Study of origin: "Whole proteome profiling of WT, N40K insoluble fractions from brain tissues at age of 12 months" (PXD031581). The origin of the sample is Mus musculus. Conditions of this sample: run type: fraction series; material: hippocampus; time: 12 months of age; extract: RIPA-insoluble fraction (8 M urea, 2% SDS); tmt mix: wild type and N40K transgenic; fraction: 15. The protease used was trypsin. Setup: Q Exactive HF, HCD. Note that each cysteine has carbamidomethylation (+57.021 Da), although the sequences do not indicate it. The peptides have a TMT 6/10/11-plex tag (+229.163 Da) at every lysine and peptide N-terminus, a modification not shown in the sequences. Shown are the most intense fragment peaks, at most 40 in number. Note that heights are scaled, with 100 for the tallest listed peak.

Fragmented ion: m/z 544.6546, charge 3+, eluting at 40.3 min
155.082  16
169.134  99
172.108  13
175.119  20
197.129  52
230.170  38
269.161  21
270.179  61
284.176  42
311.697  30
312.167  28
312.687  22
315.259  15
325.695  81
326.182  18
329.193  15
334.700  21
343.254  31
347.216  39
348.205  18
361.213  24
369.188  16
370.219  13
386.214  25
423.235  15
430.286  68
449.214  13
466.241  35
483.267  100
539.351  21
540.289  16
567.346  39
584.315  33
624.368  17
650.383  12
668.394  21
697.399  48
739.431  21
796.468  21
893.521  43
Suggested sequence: LSHTAPVLTPGPGR
How sure: 99%
Explained intensity: 78%
Bonds covered: 12 of 13
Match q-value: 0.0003
Protein match: Ciliary microtubule associated protein 1B (Cimap1b, Q5M8M2)
Protein positions: 93-106
Protein's organism: Mus musculus
Observed mass: 1630.942 Da
Ions assigned:
155.082  16 int. PG
169.134  99 int. PV-CO
172.108  13 ?
175.119  20 y1
197.129  52 int. PV
230.170  38 tag ion
269.161  21 ?
270.179  61 ?
284.176  42 b3^2+
311.697  30 ?
312.167  28 y3-NH3
312.687  22 ?
315.259  15 a1
325.695  81 b4-H2O^2+
326.182  18 ?
329.193  15 y3
334.700  21 b4^2+
343.254  31 b1
347.216  39 ?
348.205  18 ?
361.213  24 b5-H2O^2+
369.188  16 y4-NH3
370.219  13 b5^2+
386.214  25 y4
423.235  15 ?
430.286  68 b2
449.214  13 ?
466.241  35 y5-NH3
483.267  100 y5
539.351  21 a3
540.289  16 ?
567.346  39 b3
584.315  33 y6
624.368  17 ?
650.383  12 b4-H2O
668.394  21 b4
697.399  48 y7
739.431  21 b5
796.468  21 y8
893.521  43 y9